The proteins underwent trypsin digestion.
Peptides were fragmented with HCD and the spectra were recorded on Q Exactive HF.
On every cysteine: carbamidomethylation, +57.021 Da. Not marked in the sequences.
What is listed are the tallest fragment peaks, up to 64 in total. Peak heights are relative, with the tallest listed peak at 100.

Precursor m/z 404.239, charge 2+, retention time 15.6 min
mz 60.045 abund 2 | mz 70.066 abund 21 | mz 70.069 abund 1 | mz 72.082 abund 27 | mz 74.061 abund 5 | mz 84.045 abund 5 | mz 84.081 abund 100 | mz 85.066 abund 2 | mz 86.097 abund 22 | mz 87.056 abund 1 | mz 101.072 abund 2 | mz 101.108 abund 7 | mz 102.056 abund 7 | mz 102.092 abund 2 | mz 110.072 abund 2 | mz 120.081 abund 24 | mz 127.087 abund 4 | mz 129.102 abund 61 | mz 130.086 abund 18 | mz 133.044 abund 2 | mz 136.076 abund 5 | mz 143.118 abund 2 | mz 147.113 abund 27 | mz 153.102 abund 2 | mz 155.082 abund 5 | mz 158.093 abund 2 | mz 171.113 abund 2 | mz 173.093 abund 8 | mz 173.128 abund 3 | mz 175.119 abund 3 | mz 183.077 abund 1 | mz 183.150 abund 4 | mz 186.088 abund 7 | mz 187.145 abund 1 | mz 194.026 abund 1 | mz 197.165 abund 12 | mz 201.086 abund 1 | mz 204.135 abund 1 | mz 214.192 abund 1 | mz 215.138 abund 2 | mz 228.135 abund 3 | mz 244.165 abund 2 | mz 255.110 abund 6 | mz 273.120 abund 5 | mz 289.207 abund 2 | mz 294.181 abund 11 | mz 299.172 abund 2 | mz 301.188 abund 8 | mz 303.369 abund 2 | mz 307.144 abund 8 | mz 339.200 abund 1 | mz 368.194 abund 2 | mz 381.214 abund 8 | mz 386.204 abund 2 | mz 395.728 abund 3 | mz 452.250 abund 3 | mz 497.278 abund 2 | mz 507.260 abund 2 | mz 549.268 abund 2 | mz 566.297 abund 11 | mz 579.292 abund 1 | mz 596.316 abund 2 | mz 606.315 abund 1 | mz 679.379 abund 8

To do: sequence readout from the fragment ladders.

The 2+ precursor at m/z 404.239 corresponds to a neutral mass of 806.463 Da.

Beginning at water plus a proton (19.018), read the y ions from the C-terminus:
y1 147.113: +128.095 = K
y2 294.181: +147.068 = F
y3 381.214: +87.033 = S
y4 452.250: +71.036 = A
y5 566.297: +114.047 = N
y6 679.379: +113.082 = L/I
Difference between MH+ and the last y ion: 128.09 = K

Answer: the peptide is KINASFK, with calculated mass 806.465 Da. The mass differences alone cannot distinguish L from I.

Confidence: 0.99
Assignments: 60.045 (imm(S)); 84.081 (imm(K-NH3)); 86.097 (imm(L/I)); 87.056 (imm(N)); 101.108 (a1); 120.081 (imm(F)); 129.102 (y1-H2O); 130.086 (y1-NH3); 147.113 (y1); 214.192 (a2); 255.110 (int NAS-H2O); 273.120 (int NAS); 294.181 (y2); 299.172 (int INA); 339.200 (b3-NH3); 381.214 (y3); 386.204 (int INAS); 395.728 (p-NH3++); 452.250 (y4); 497.278 (b5-NH3); 549.268 (y5-NH3); 566.297 (y5); 679.379 (y6)